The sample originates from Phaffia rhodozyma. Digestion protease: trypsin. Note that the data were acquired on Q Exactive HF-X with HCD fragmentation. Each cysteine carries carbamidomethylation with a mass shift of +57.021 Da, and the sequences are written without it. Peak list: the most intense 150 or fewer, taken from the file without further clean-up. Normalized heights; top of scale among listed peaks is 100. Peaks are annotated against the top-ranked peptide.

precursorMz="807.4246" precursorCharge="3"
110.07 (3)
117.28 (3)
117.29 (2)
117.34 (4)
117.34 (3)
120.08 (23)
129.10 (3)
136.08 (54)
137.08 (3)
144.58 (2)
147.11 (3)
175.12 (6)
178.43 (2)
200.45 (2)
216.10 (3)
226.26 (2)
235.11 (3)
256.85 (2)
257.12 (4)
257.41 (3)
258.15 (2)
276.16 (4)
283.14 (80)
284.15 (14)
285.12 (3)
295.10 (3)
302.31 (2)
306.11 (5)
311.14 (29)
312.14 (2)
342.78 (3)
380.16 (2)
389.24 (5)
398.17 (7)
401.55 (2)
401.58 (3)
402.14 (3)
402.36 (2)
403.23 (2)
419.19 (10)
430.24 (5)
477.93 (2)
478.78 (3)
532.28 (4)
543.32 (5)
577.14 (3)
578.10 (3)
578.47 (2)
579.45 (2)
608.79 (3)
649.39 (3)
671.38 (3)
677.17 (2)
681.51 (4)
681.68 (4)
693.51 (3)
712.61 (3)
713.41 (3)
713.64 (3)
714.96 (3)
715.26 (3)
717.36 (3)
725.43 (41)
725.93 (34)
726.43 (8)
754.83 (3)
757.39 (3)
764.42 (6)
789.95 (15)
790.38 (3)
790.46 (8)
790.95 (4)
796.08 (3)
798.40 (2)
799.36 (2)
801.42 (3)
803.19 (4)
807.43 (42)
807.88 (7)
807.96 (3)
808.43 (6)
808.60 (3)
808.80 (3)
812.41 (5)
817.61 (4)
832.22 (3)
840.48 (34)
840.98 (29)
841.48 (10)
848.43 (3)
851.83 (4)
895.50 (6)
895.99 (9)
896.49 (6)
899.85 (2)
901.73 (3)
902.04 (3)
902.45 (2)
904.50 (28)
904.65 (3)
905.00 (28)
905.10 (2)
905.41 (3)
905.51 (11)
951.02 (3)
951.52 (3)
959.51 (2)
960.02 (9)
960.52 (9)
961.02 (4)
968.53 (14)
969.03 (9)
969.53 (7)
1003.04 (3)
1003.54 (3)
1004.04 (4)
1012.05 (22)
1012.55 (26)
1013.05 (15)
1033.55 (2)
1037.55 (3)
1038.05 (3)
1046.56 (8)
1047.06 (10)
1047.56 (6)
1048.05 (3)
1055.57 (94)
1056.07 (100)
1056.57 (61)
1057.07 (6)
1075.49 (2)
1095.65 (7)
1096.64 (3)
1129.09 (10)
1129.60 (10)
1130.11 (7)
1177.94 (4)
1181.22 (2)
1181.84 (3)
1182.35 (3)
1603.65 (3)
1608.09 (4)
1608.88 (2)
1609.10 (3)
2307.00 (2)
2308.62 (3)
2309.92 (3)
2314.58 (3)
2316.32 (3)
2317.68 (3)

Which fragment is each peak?
y(1) 175.12, y(4) 430.24, y(5) 543.32, y(6) 671.38, y(10) 1095.65, y(13)^2+ 725.43, y(14)^2+ 789.95, y(15)^2+ 840.48, y(16)^2+ 904.50, y(17)^2+ 968.53, y(18)^2+ 1012.05, y(19)^2+ 1055.57, y(20)^2+ 1129.09, b(2) 311.14, b(3) 398.17, y(16)-H2O^2+ 895.50, y(16)-NH3^2+ 895.99, y(17)-NH3^2+ 960.02, y(18)-H2O^2+ 1003.04, y(19)-H2O^2+ 1046.56, b(3)-H2O 380.16, a(2) 283.14, p-H2O^3+ 801.42, p^3+ 807.43, int SQ 216.10, int FS 235.11, int QQ 257.12, immonium F 120.08, immonium Y 136.08, immonium Y isotope 137.08, a(2) isotope 284.15, b(2) isotope 312.14, y(13)^2+ isotope 725.93, y(13)^2+ 2nd isotope 726.43, y(15)^2+ isotope 840.98, y(15)^2+ 2nd isotope 841.48, y(16)-NH3^2+ isotope 896.49, y(16)^2+ isotope 905.00, y(16)^2+ 2nd isotope 905.51, y(17)-NH3^2+ isotope 960.52, y(17)-NH3^2+ 2nd isotope 961.02, y(17)^2+ isotope 969.03, y(17)^2+ 2nd isotope 969.53, y(18)-H2O^2+ isotope 1003.54, y(18)-H2O^2+ 2nd isotope 1004.04, y(18)^2+ isotope 1012.55, y(18)^2+ 2nd isotope 1013.05, y(19)-H2O^2+ isotope 1047.06, y(19)-H2O^2+ 2nd isotope 1047.56, y(19)-H2O^2+ 3rd isotope 1048.05, y(19)^2+ isotope 1056.07, y(19)^2+ 2nd isotope 1056.57, y(19)^2+ 3rd isotope 1057.07, y(10) isotope 1096.64, y(20)^2+ isotope 1129.60, y(20)^2+ 2nd isotope 1130.11

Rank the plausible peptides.
YFSSQQTEPTRPLTIQLGPTR
Chance of being right: 0.99

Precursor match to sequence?
The error is +1.0 ppm relative to the theoretical m/z of 807.4238.